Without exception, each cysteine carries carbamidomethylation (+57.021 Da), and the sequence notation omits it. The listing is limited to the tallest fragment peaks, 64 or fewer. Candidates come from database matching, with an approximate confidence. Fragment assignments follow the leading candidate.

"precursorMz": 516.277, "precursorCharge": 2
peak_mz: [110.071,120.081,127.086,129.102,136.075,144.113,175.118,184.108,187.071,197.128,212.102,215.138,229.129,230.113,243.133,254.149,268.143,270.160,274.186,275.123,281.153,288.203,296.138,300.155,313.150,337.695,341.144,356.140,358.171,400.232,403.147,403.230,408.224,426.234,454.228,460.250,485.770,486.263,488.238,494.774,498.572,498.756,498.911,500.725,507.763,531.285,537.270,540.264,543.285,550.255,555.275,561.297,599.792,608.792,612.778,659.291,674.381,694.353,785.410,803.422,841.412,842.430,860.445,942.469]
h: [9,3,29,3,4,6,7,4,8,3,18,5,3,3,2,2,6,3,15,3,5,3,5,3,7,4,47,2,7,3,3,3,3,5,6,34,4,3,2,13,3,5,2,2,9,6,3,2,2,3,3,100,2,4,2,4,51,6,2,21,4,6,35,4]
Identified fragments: a1 144.113 | y1 175.118 | int. GE 187.071 | int. IT-H2O 197.128 | b2-NH3 212.102 | int. IT 215.138 | b2 229.129 | int. EI 243.133 | y2 274.186 | y5^2+ 281.153 | int. GEI 300.155 | y6^2+ 337.695 | b3-NH3 341.144 | b3 358.171 | y3 403.230 | b4-NH3 454.228 | y4 460.250 | precursor-NH3^2+ 507.763 | y5-H2O 543.285 | b5-NH3 555.275 | y5 561.297 | y6 674.381 | y7-H2O 785.410 | y7 803.422 | y8-H2O 842.430 | y8 860.445
Top candidate: K[Carbamyl]GEITGEVR (confidence 0.80) or anything else (confidence 0.20)

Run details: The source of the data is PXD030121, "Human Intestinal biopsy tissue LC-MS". The specimen is from Homo sapiens. The sample: material: colon biopsy tissue; clinical group: severe ulcerative colitis; treatment: none (no infliximab history). Digestion protease: trypsin. Instrument used: Orbitrap Exploris 480. Fragmentation used: HCD.